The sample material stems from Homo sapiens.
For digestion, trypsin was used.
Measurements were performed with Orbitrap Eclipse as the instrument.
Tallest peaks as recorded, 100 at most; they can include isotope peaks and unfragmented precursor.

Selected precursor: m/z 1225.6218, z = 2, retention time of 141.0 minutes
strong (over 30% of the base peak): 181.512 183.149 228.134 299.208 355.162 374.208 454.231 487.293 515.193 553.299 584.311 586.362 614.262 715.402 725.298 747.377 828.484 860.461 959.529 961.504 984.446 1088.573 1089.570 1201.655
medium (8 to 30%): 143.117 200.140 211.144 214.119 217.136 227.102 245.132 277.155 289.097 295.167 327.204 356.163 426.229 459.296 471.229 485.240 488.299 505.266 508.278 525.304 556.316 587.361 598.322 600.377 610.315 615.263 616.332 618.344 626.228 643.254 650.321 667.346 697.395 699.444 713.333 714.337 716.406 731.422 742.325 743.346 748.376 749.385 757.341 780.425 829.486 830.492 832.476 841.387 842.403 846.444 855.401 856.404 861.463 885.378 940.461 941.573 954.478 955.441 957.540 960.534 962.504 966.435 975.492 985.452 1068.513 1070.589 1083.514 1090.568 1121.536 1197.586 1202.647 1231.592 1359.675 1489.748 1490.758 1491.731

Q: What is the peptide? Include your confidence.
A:
  LMEPIYLVEIQC(cam)PEQVVGGIY (firm)

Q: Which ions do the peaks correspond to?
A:
355.162  internal PEQ
959.529  b8
747.377  b6
487.293  internal PIYL
715.402  internal PIYLVE
1088.573  b9
860.461  b7
586.362  internal PIYLV
374.208  internal PIY
454.231  internal PEQV
961.504  y9
515.193  internal QC(cam)PE
553.299  internal PEQVV
1089.570  b9 iso1
228.134  internal GGI
584.311  b5
1201.655  b10
960.534  b8 iso1
1489.748  b12
327.204  internal QVV
861.463  b7 iso1
245.132  b2
748.376  b6 iso1
716.406  internal PIYLVE iso1
846.444  y8-H2O
508.278  y5
217.136  a2
471.229  b4
587.361  internal PIYLV iso1
1121.536  y10
962.504  y9 iso1
295.167  y2
277.155  y2-H2O
488.299  internal PIYL iso1
1490.758  b12 iso1
214.119  internal VGG
1231.592  y11-H2O
505.266  internal YLVE
356.163  internal PEQ iso1
1090.568  b9 iso2
556.316  a5
749.385  b6 iso2
1491.731  y13

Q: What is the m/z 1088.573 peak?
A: m/z 1088.573, ion b9, the first 9 residues (LMEPIYLVE), charge 1+.

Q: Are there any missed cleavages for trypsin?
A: No missed cleavages.

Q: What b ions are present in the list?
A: b2, b4, b5, b6, b7, b8, b9, b10 and b12.